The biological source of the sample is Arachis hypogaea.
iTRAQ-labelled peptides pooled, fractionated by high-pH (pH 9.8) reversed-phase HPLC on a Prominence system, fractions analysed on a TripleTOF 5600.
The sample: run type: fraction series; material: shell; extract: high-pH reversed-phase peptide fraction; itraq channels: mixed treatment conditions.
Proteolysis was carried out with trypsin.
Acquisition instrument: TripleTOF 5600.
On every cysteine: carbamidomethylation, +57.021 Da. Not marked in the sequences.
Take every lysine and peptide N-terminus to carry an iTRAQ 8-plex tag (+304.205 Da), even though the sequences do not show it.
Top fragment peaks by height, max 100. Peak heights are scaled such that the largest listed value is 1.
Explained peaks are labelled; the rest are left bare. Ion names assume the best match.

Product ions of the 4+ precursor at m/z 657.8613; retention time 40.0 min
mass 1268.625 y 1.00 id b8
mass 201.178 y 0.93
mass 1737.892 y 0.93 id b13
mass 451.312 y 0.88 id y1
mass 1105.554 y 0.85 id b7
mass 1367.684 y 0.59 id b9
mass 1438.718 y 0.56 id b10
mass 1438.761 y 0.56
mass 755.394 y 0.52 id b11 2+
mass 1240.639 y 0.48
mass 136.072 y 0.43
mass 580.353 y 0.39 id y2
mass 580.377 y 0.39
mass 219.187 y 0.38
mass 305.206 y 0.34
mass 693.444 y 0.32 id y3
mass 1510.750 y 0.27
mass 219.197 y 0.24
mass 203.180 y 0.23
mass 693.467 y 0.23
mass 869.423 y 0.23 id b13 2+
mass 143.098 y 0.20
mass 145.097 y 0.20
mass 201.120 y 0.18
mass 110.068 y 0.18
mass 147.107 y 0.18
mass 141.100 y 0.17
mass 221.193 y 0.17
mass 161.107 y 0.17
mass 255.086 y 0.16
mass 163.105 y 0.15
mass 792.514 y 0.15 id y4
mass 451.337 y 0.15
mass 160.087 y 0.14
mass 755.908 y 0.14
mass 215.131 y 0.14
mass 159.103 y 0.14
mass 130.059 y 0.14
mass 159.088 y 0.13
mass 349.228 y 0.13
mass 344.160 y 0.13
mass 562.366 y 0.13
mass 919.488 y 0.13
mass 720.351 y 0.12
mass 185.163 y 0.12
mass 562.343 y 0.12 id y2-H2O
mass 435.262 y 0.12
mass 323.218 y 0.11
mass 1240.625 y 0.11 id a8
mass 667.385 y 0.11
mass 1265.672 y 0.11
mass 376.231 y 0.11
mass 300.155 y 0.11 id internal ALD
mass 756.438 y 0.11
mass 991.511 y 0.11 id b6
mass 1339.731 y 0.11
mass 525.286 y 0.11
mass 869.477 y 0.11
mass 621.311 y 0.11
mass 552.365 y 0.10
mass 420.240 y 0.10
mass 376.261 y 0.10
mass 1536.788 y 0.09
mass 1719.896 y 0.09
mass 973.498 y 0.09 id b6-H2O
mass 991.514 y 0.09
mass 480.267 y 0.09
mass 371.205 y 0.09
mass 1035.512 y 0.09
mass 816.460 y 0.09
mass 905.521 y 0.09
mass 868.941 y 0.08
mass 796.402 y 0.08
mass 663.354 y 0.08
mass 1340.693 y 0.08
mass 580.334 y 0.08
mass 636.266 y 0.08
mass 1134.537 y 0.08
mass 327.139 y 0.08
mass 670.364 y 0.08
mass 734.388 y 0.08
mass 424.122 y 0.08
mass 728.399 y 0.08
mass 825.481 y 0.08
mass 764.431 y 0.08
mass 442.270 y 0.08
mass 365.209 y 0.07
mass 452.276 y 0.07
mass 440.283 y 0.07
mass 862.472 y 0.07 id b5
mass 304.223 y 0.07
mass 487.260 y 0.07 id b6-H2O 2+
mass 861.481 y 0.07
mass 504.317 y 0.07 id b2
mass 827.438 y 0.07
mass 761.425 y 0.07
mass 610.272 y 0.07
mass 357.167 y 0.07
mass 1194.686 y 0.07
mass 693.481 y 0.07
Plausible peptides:
1. AQSRDENYVAALDVVLEK | 0.99
Molecular formula: C101[13C]14H190N30[15N]2O37 | Calculated mass: 2627.4380 Da | Precursor error: -8.3 ppm | Bond coverage: 13 of 17 | Neutral mass: 2627.416 Da | Order not shown by the fragments: A1-Q2, S3-D5, L12-D13